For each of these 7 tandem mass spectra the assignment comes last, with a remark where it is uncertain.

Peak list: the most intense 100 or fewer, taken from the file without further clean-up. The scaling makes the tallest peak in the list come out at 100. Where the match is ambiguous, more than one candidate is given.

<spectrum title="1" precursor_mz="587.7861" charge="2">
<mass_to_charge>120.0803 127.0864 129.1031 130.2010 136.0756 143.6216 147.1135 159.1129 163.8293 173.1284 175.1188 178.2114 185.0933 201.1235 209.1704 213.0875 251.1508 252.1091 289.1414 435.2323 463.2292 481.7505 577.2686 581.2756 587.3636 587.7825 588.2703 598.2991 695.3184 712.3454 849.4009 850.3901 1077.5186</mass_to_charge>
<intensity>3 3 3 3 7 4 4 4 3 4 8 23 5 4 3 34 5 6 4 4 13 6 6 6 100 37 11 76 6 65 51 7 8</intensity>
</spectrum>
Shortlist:
1. PDIHNPYYR (confidence 99%)
Matched intensity: 66% | Bonds covered: 6 of 8
Annotated peaks: 136.0756 -> immonium Y; 175.1188 -> y1; 185.0933 -> a2; 213.0875 -> b2; 251.1508 -> int IH; 252.1091 -> int HN; 289.1414 -> b5(2+); 435.2323 -> a4; 463.2292 -> b4; 481.7505 -> y7(2+); 577.2686 -> b5; 581.2756 -> y4-17; 587.7825 -> p(2+); 598.2991 -> y4; 695.3184 -> y5-17; 712.3454 -> y5; 849.4009 -> y6; 1077.5186 -> y8

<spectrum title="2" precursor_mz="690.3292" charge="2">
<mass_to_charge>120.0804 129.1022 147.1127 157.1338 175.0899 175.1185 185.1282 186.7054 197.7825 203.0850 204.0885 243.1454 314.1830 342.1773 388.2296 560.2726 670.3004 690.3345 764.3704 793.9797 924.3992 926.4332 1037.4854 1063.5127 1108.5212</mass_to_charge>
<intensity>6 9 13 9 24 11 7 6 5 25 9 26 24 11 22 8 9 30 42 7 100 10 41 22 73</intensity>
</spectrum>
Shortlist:
1. GGGVALC(cam)GFGDGGVR picked at isotope +1 (confidence 99%)
Matched intensity: 64% | Bonds covered: 7 of 14
Annotated peaks: 120.0804 -> immonium F; 157.1338 -> int AL-28; 175.1185 -> y1; 185.1282 -> int AL; 314.1830 -> y3-17; 342.1773 -> b5; 388.2296 -> y4; 560.2726 -> y6; 764.3704 -> y8; 924.3992 -> y9; 1037.4854 -> y10; 1108.5212 -> y11

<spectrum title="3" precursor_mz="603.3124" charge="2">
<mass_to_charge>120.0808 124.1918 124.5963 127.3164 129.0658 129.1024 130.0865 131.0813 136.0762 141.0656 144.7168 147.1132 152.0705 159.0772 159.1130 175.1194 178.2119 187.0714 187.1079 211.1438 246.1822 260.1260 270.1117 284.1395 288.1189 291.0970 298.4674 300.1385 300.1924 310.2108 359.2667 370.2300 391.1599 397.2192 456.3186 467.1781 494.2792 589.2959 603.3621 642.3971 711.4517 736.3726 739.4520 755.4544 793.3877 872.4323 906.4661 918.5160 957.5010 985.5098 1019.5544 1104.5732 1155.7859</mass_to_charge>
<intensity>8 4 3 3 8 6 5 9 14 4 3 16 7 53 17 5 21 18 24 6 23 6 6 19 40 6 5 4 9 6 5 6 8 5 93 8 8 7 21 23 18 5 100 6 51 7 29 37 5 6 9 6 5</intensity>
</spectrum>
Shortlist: no confident match

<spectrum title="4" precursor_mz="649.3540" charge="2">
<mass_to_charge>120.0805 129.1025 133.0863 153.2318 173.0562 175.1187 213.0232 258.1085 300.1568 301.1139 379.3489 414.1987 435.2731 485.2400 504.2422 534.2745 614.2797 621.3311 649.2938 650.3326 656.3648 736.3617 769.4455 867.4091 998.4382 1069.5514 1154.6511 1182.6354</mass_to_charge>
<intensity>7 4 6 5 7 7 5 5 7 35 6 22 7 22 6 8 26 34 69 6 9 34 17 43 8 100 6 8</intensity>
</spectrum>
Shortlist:
1. (carb)-EQLAEVIKDIP (confidence 90%)
Matched intensity: 44% | Bonds covered: 7 of 10
Annotated peaks: 173.0562 -> b1; 300.1568 -> int AEV; 301.1139 -> b2; 414.1987 -> b3; 485.2400 -> b4; 614.2797 -> b5; 1069.5514 -> b9; 1182.6354 -> b10

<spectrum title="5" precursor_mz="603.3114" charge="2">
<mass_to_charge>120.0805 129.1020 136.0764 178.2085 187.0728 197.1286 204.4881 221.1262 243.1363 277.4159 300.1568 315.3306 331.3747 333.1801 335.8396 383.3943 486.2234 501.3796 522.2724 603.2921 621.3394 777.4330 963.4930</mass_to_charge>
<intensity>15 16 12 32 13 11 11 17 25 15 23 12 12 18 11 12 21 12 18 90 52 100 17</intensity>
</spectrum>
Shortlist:
1. (fo)-TLGEGVVEFAR (confidence 90%)
Matched intensity: 50% | Bonds covered: 6 of 10
Annotated peaks: 120.0805 -> immonium F; 187.0728 -> int GE; 243.1363 -> b2; 300.1568 -> b3; 486.2234 -> b5; 522.2724 -> y4; 621.3394 -> y5; 777.4330 -> y7; 963.4930 -> y9

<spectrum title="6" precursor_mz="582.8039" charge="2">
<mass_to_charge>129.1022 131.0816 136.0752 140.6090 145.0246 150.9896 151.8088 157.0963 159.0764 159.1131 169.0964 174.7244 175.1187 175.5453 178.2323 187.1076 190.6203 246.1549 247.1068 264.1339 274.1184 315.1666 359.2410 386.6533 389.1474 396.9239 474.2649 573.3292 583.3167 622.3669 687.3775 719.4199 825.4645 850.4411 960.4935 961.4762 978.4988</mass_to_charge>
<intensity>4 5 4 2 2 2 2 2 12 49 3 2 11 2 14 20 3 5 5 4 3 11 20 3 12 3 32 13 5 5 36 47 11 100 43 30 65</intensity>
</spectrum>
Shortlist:
1. SVQYNVDIAR (confidence 99%)
Matched intensity: 74% | Bonds covered: 8 of 9
Annotated peaks: 136.0752 -> immonium Y; 159.1131 -> a2; 169.0964 -> b2-18; 175.1187 -> y1; 187.1076 -> b2; 246.1549 -> y2; 315.1666 -> b3; 359.2410 -> y3; 474.2649 -> y4; 573.3292 -> y5; 687.3775 -> y6; 850.4411 -> y7; 960.4935 -> y8-18; 961.4762 -> y8-17; 978.4988 -> y8

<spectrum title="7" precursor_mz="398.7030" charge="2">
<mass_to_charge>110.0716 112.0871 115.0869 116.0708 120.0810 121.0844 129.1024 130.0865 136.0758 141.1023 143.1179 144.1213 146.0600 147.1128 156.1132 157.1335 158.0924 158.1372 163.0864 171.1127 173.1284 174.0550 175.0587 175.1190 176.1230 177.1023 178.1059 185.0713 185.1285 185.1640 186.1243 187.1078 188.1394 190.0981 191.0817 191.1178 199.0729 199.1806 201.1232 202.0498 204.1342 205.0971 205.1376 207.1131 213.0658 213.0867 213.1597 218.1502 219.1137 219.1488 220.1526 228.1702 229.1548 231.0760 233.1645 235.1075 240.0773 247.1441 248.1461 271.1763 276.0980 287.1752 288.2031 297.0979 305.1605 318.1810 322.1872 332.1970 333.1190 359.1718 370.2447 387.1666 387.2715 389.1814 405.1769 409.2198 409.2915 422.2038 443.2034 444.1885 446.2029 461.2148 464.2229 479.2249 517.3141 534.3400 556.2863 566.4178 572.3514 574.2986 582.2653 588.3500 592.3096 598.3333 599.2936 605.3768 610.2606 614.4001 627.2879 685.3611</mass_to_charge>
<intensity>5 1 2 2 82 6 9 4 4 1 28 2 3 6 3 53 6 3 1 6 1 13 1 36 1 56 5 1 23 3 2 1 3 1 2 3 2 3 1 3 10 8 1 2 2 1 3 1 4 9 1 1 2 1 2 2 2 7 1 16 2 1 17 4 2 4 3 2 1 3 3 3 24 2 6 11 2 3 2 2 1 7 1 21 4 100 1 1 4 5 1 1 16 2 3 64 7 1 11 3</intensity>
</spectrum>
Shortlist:
1. GFLGW(diox)GK (confidence 75%)
Annotated peaks: 120.0810 -> immonium F; 121.0844 -> immonium F 13C; 129.1024 -> y1-18; 130.0865 -> y1-17; 147.1128 -> y1; 177.1023 -> a2; 178.1059 -> a2 13C; 186.1243 -> y2-18; 187.1078 -> y2-17; 204.1342 -> y2; 205.0971 -> b2; 205.1376 -> y2 13C; 318.1810 -> b3; 333.1190 -> int GW(diox)G; 389.1814 -> int LGW(diox); 405.1769 -> y3-17; 422.2038 -> y3; 446.2029 -> int LGW(diox)G; 461.2148 -> y4-18; 479.2249 -> y4; 592.3096 -> y5

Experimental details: The study covers Spodoptera frugiperda and Trichoplusia ni. The digest was prepared with trypsin. These are deconvoluted peaks, so an ion of higher charge, the precursor included, can appear at its 1+ m/z.